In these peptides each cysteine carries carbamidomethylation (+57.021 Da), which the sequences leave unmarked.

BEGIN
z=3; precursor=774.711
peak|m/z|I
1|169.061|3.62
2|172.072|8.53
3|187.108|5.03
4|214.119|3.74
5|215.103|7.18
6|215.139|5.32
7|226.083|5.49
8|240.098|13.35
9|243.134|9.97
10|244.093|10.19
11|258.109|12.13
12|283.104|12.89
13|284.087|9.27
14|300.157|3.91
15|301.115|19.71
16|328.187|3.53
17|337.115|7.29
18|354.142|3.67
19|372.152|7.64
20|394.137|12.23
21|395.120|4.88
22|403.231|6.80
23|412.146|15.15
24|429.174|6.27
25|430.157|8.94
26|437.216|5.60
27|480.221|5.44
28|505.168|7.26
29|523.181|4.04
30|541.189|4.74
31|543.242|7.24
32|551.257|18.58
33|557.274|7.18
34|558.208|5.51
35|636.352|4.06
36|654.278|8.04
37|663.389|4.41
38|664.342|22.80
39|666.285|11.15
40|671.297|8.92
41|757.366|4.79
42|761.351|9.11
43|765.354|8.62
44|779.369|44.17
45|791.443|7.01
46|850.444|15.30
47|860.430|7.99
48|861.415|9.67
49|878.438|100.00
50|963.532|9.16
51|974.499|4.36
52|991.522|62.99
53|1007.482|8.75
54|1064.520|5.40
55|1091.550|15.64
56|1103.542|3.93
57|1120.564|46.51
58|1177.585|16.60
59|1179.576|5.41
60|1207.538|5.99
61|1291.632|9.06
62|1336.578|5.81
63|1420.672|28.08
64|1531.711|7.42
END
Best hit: no peptide assigned

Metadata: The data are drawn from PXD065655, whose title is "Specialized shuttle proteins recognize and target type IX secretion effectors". Biological source: Flavobacterium johnsoniae. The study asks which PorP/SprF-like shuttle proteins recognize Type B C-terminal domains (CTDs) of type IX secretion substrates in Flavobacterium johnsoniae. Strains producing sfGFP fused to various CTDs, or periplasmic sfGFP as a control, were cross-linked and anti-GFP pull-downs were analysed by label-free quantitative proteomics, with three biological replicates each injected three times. Sample conditions: strain: CJ1827 (streptomycin-resistant derivative of ATCC 17061); material: cell lysate; medium: Casitone Yeast Extract (CYE); extract: anti-GFP co-immunoprecipitation after DSSO cross-linking. The digestion used trypsin. Recorded on Q Exactive Plus. These are deconvoluted peaks, so an ion of higher charge, the precursor included, can appear at its 1+ m/z.